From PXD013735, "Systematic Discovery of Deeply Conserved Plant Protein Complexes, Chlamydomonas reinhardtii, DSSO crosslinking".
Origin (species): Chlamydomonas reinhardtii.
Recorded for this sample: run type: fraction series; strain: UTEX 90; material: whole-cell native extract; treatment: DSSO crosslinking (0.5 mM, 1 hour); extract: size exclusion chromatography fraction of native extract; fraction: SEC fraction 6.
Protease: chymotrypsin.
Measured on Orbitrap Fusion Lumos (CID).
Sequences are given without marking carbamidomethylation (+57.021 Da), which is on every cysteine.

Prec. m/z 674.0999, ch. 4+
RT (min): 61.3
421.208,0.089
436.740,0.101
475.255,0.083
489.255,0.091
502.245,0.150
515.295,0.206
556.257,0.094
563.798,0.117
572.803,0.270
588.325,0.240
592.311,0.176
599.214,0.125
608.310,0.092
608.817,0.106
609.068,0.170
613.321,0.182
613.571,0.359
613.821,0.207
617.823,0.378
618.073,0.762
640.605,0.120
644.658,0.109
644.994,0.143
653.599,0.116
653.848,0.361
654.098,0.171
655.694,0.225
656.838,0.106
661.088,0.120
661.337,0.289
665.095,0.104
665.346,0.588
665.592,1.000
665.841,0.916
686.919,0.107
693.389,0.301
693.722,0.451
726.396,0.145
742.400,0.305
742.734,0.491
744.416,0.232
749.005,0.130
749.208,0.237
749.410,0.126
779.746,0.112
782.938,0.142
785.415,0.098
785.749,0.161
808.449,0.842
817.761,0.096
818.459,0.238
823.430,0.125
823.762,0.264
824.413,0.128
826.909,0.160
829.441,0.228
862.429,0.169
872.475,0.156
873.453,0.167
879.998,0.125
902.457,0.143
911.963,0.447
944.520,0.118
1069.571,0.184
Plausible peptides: {"QPNEM(ox)IDTIAITKGHGVQGVVQRW": "99%"}
Modified residues: oxidation on M5 | Calculated mass: 2692.3755 Da | Mass error: -1.9 ppm | Explained intensity: 35% | Backbone bonds with an ion: 12 of 23
Annotation:
| m/z | ion |
|---|---|
| 436.74 | y7++ |
| 489.26 | y3 |
| 588.33 | y4 |
| 599.21 | b5-NH3 |
| 617.82 | y22++++ |
| 618.07 | y22++++ isotope |
| 655.69 | y18+++ |
| 693.39 | y19+++ |
| 693.72 | y19+++ isotope |
| 726.40 | y13++ |
| 742.40 | y20+++ |
| 742.73 | y20+++ isotope |
| 744.42 | y6 |
| 782.94 | y14++ |
| 785.42 | y21+++ |
| 785.75 | y21+++ isotope |
| 818.46 | y15++ |
| 823.43 | y22+++ |
| 823.76 | y22+++ isotope |
| 824.41 | b15-H2O++ |
| 872.48 | y7 |
| 902.46 | b17-H2O++ |